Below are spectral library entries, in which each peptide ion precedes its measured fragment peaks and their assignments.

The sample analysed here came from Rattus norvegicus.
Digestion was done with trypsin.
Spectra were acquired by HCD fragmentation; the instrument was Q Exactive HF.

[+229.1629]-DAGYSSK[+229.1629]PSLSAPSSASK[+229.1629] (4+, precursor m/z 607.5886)
520.33   1000 | 960.48   848 | 648.39   845 | 433.30   711 | 584.32   598 b7++
463.31   465 y2 | 811.94   457 b12++ | 776.43   401 b11++ | 1073.57   368 | 376.28   347 y1
471.74   316 | 631.36   312 | 536.31   307 | 407.22   295 | 630.37   283
747.46   258 | 744.41   252 | 579.35   237 | 315.69   226 | 230.17   225 cleaved tag
621.38   220 y4 | 708.41   216 y5 | 403.23   207 y6++ | 767.42   207 b11-H2O++ | 534.35   207 y3
416.23   206 | 805.46   186 y6 | 199.07   181 | 797.95   181 | 529.32   178
102.06   172 | 813.43   159 | 802.94   141 b12-H2O++ | 831.44   133 | 732.91   124 b10++
185.09   114 | 676.37   112 b9++ | 110.07   109 | 1172.64   98 | 228.13   98
Chance of being right: 99%

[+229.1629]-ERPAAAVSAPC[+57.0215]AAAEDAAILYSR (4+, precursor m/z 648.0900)
541.81   1000 b9++ | 615.86   715 | 288.20   511 | 624.85   506 | 670.36   443 b11++
538.30   336 y4 | 741.39   327 b13++ | 705.87   316 b12++ | 722.42   308 y6 | 908.49   297 y8
230.17   270 cleaved tag | 248.18   258 | 651.39   256 y5 | 175.12   238 y1 | 1108.57   234 y10
376.28   215 | 425.22   214 y3 | 793.46   213 y7 | 943.51   212 | 554.30   210
469.80   205 | 1037.54   190 y9 | 110.07   174 | 506.30   170 b8++ | 1007.51   163
217.01   156 | 416.90   142 | 494.59   138 | 440.58   137 | 120.08   136
115.09   130 | 656.35   125 | 627.36   122 | 167.08   120 | 216.99   119
316.11   118 internal AED | 776.91   116 b14++ | 865.39   111 | 343.25   109 | 1082.62   101 b9
Chance of being right: 99%

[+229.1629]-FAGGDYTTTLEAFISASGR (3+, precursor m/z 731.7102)
136.08   1000 imm Y | 677.34   974 b5 | 937.48   908 y9 | 477.24   815 y5 | 737.40   796 y7
808.43   726 y8 | 120.08   704 imm F | 554.27   694 | 590.33   652 y6 | 840.41   628 b6
563.27   519 | 376.28   515 | 928.50   470 | 729.45   430 | 829.43   430
390.21   377 y4 | 471.23   375 | 230.17   365 cleaved tag | 941.46   353 b7 | 1050.56   315 y10
1125.55   309 b9-H2O | 503.75   299 | 504.33   271 | 548.36   261 | 447.32   254
415.22   236 internal TLEA | 619.81   232 | 676.84   229 | 1143.56   222 b9 | 512.75   213
185.09   187 | 1024.50   182 b8-H2O | 1042.51   180 b8 | 319.17   175 y3 | 243.13   169 internal LE
842.54   164 | 1151.61   158 y11 | 167.08   156 | 215.14   154 internal TL | 175.12   153 y1
Chance of being right: 99%

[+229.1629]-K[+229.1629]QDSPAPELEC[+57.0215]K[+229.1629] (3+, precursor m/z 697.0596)
248.18   1000 | 415.76   849 b3++ | 230.17   611 cleaved tag | 966.51   515 | 376.28   476 y1
543.32   468 b6++ | 637.37   428 | 816.40   385 | 1004.54   385 y6 | 588.28   359
524.81   298 | 665.35   281 y3 | 502.77   275 y6++ | 447.32   265 | 966.01   236
536.31   232 y2 | 921.48   227 | 1085.63   203 b6 | 778.44   185 y4 | 107.97   184
751.43   183 | 110.07   182 | 618.31   180 | 175.12   174 | 727.37   174
459.28   171 b4++ | 664.82   162 | 529.32   152 | 1259.65   149 y9 | 656.37   146 b8++
688.36   137 | 1041.51   135 | 731.39   131 | 227.10   131 | 691.05   130 p-H2O+++
345.20   111 | 583.39   108 | 1048.62   104 | 304.29   98 | 959.01   97
Chance of being right: 99%

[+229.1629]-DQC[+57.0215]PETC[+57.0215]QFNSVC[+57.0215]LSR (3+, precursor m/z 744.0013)
633.29   1000 b3 | 711.39   625 | 835.41   533 y7 | 982.48   452 y8 | 859.38   426 b5
721.37   327 y6 | 535.26   300 y4 | 133.04   260 imm C(cam) | 606.35   254 | 227.10   241 internal PE
803.39   241 | 960.43   241 b6 | 715.41   232 | 1110.54   183 y9 | 842.97   177
605.29   176 a3 | 262.15   175 y2 | 473.26   173 b2 | 120.08   172 imm F | 230.17   165 cleaved tag
175.12   155 y1 | 643.36   152 | 255.15   140 | 289.10   138 internal QC[+57.0215] | 480.72   133
942.42   131 b6-H2O | 1270.57   128 y10 | 310.14   124 | 1093.51   120 y9-NH3 | 199.11   118 internal PE-CO
765.93   108 | 178.06   98 | 430.20   92 | 542.28   90 | 101.07   89 imm Q
375.23   89 y3 | 262.09   89 internal TC[+57.0215] | 818.38   89 y7-NH3 | 1248.51   88 b8 | 1120.45   86 b7
Chance of being right: 99%